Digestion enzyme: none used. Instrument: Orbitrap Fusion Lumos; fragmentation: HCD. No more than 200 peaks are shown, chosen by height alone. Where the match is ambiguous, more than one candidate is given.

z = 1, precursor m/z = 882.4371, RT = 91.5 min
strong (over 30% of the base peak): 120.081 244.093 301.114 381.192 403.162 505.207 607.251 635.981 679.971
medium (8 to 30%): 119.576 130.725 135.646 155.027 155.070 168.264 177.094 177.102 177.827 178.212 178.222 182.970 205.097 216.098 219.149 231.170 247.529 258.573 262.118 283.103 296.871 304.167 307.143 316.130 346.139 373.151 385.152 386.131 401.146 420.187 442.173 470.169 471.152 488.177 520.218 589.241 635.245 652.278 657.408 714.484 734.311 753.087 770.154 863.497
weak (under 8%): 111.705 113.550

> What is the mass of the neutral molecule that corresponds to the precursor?
881.430 Da. Working: subtract the proton mass 1.00728 from the m/z, then multiply by 1.

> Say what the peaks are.
y2 231.17
b2 244.09
b3 301.11
b5 505.21
b6 652.28
b5-NH3 488.18
b6-NH3 635.25
b7-NH3 734.31
a2 216.10
GFG internal 262.12
GFV internal 304.17
Imm-F 120.08

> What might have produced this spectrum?
NEGFGFVI
Confidence in the match: 85%
Also possible: NEGFGFVL (confidence 15%)
The sequence fits with Ile and with Leu.

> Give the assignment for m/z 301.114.
The ion b3 gives the peak at m/z 301.114; it corresponds to the first 3 residues (NEG), charge 1+.